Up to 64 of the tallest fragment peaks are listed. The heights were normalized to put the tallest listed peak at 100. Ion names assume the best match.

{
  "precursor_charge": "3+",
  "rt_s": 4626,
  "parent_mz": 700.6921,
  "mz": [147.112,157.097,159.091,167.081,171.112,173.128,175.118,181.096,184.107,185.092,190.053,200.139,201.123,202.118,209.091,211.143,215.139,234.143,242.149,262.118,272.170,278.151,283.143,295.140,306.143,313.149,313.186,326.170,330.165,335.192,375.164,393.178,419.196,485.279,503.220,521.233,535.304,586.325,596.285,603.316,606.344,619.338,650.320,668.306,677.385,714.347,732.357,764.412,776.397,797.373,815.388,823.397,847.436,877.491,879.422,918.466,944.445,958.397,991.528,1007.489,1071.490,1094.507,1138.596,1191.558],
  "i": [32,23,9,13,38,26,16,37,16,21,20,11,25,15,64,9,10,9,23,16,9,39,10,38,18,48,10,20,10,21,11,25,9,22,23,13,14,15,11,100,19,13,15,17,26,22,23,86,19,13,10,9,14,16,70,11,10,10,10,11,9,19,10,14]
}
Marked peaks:
y(1) 147.112
y(2) 234.143
y(3) 335.192
y(5) 535.304
y(6) 606.344
y(7) 677.385
y(8) 764.412
y(9) 877.491
y(10) 991.528
y(11) 1138.596
b(2) 171.112
b(3) 242.149
b(4) 313.186
b(8) 714.347
b(9) 815.388
b(9)-H2O 797.373
b(10)-H2O 944.445
Potential peptides: {"AVAAESNATFFNISAASLTSK": "firm"}
Modified residues: none; Molecular formula: C92H146N24O32; Precursor error: +0.5 ppm; Matched intensity: 27%; Bond coverage: 15 of 20; Source protein: Spastin (SPAST, Q9UBP0); Protein positions: 394-414; Taxon: Homo sapiens

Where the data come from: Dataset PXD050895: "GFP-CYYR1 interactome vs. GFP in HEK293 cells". organism=Homo sapiens. Sample conditions: strain: HEK293; material: cell lysate; extract: GFP-Trap affinity pull-down. The protease used was trypsin. Instrument: Q Exactive HF-X, HCD.